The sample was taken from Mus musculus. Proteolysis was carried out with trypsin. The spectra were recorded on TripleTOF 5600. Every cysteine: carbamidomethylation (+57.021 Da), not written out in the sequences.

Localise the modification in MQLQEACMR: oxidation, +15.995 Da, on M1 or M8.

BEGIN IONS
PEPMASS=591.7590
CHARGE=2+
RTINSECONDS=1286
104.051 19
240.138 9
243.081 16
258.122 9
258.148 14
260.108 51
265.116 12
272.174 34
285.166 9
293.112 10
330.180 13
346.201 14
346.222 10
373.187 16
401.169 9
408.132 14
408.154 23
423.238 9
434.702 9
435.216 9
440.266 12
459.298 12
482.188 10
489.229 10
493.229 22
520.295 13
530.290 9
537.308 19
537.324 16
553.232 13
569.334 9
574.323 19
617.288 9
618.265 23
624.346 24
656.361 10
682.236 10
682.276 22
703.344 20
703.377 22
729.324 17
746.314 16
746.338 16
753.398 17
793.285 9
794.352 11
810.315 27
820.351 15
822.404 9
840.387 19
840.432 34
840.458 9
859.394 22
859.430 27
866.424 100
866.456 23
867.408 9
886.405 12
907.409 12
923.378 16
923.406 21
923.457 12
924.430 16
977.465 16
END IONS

The site turns out to be M8: MQLQEACM(ox)R. What is seen for b2 at 260.108, y5 at 682.276 and y6 at 810.315 fits M8 and does not fit M1.

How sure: confident
Peaks accounted for: {"104.05": "imm M", "243.08": "b2-NH3", "260.11": "b2", "373.19": "b3", "482.19": "y3", "489.23": "y4-CH4SO", "553.23": "y4", "618.27": "y5-CH4SO", "682.28": "y5", "746.34": "y6-CH4SO", "793.29": "y6-NH3", "810.32": "y6", "923.41": "y7"}